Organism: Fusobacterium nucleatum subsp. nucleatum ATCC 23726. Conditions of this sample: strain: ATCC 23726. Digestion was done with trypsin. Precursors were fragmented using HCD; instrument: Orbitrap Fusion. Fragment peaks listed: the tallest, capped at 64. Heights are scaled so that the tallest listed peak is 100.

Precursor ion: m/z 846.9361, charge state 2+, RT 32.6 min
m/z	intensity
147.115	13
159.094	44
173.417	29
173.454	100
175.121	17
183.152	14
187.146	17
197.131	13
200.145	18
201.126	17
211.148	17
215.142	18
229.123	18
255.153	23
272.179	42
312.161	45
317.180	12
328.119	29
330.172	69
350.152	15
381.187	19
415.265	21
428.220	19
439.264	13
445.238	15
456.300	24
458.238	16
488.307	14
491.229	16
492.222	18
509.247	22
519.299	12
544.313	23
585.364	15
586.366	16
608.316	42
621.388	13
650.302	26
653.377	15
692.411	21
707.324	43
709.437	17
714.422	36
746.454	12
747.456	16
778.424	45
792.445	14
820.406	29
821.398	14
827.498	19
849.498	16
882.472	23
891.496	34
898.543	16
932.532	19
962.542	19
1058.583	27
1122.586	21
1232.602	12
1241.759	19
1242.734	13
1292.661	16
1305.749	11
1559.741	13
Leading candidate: ITDLQC(cam)ALGIVQM(ox)SK
Probability correct: 99%
Next best: -
Matched intensity: 34%
Backbone bonds with an ion: 10 of 14
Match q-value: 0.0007
From protein: UDP-4-keto-6-deoxy-N-acetylglucosamine 4-aminotransferase (pseC, D5RFF7)
Residues: 240-254
Organism: Fusobacterium nucleatum
Neutral mass: 1691.858 Da
Residues whose order the peaks leave open: I1-T2, L4-Q5, G9-I10, M13-S14
Labelled peaks: 330.172 is b3; 312.161 is b3-H2O; 778.424 is y7; 608.316 is y5; 714.422 is y7-CH4SO; 891.496 is y8; 1058.583 is y10-CH4SO; 509.247 is y4; 1122.586 is y10; 381.187 is y3; 962.542 is y9; 492.222 is y4-NH3; 215.142 is b2; 187.146 is a2; 898.543 is y9-CH4SO; 491.229 is y4-H2O; 197.131 is b2-H2O; 147.115 is y1